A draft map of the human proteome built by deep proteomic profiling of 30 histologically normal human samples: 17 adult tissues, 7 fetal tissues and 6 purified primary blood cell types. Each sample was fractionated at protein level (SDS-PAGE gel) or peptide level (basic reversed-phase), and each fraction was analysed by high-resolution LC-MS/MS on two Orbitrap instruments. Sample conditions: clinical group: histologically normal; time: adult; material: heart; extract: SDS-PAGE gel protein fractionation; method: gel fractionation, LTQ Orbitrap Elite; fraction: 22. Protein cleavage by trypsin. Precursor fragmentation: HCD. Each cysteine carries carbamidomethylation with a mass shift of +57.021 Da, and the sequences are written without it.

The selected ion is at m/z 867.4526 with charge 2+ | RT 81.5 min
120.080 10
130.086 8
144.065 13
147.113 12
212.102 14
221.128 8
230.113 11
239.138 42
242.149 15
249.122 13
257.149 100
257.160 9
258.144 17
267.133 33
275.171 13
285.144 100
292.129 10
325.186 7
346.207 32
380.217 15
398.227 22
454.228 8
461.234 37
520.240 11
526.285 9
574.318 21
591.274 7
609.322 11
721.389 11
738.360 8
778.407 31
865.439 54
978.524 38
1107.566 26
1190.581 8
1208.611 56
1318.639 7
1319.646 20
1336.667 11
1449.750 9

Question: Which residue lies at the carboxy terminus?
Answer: Lysine (K)

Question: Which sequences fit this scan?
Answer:
1. (+42.01)-ELLQTELSGFLDAQK, 99%

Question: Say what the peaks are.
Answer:
- 120.08: imm. F
- 130.09: y1-NH3
- 144.07: a1
- 147.11: y1
- 212.10: internal QT-H2O
- 230.11: internal QT
- 242.15: internal LQ
- 257.15: a2
- 257.16: y2-H2O
- 258.14: y2-NH3
- 267.13: b2-H2O
- 275.17: y2
- 285.14: b2
- 292.13: internal SGF
- 346.21: y3
- 380.22: b3-H2O
- 398.23: b3
- 461.23: y4
- 526.29: b4
- 574.32: y5
- 609.32: b5-H2O
- 721.39: y6
- 738.36: b6-H2O
- 778.41: y7
- 865.44: y8
- 978.52: y9
- 1107.57: y10
- 1208.61: y11
- 1319.65: y12-NH3
- 1336.67: y12
- 1449.75: y13

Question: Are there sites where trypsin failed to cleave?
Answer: No, none.

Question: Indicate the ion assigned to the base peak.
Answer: Peak at m/z 285.144, assigned b2: the first 2 residues (EL), charge 1+.

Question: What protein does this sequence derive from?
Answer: Protein S100-A1 (S100A1, P23297), residues 36 to 50.